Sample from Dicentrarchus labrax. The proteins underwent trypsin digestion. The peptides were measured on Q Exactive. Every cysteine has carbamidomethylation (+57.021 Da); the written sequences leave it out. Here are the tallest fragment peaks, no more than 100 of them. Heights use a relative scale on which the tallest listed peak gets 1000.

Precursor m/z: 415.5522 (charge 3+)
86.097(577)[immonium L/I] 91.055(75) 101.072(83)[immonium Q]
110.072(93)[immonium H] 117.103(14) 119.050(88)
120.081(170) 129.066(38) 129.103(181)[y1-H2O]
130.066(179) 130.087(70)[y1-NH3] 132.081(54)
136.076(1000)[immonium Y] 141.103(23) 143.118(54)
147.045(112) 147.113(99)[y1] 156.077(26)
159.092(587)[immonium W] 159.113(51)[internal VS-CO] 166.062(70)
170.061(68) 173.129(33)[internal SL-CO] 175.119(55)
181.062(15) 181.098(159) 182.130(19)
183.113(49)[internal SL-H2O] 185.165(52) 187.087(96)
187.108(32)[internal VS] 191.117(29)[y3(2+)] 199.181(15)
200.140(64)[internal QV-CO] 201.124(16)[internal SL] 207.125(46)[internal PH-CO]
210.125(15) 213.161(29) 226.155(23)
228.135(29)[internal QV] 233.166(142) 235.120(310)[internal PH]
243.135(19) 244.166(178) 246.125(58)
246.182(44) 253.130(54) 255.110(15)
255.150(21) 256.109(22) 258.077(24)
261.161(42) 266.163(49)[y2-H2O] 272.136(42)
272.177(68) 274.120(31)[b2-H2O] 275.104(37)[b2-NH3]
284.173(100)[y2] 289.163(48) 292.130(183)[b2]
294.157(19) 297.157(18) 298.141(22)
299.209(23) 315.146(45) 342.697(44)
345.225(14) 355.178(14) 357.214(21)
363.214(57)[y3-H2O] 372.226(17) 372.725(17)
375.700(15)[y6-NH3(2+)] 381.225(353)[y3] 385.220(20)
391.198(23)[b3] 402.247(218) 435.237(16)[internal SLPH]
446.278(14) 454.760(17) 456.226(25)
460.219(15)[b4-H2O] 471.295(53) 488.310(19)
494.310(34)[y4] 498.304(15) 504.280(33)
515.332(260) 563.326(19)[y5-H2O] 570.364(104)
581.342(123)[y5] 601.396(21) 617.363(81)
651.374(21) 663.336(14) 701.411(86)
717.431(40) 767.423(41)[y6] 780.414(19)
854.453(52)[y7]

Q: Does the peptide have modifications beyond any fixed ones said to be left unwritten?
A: No.

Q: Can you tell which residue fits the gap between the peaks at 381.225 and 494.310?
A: The peaks are 113.085 apart, matching leucine or isoleucine (L/I) with residue mass 113.084.

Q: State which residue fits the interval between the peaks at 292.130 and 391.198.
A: The observed gap, 99.068, agrees with the residue mass of valine (V), 99.068.

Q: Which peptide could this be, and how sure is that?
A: {"YQVSWSLPHK": "very strong, 99%"}

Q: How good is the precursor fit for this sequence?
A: That is an error of -0.1 ppm, since the calculated m/z is 415.5523.

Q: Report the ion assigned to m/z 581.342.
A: Peak m/z 581.342 -> y5: the last 5 residues (SLPHK), charge 1+.